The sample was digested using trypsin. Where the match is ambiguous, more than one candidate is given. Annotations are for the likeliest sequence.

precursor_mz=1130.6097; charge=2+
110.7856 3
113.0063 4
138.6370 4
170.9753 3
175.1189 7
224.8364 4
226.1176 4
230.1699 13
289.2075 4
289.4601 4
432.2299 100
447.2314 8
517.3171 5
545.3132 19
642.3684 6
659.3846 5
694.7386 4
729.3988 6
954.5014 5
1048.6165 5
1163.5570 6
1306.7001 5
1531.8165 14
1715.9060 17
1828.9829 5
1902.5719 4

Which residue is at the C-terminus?
Arginine [R].

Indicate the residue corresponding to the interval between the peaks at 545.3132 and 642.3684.
The observed gap, 97.0552, agrees with the residue mass of proline (P), 97.0528.

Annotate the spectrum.
175.1189 y1 +R, 447.2314 y4 +GSQ, 659.3846 y6 +VL, 1048.6165 y9 +YLI, 1306.7001 y12 +GSN, 1531.8165 y14 +PQ, 1715.9060 y16 +PS, 1828.9829 y17 +L, 432.2299 b2 +(+229.16)-SD, 545.3132 b3 +L, 642.3684 b4 +P, 729.3988 b5 +S, 954.5014 b7 +PQ, 289.2075 a1, 517.3171 a3, 226.1176 int. PQ, 230.1699 cleaved tag

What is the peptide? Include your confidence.
(+229.16)-SDLPSPQGSNYLIVLGSQR
Conf.: firm, 99%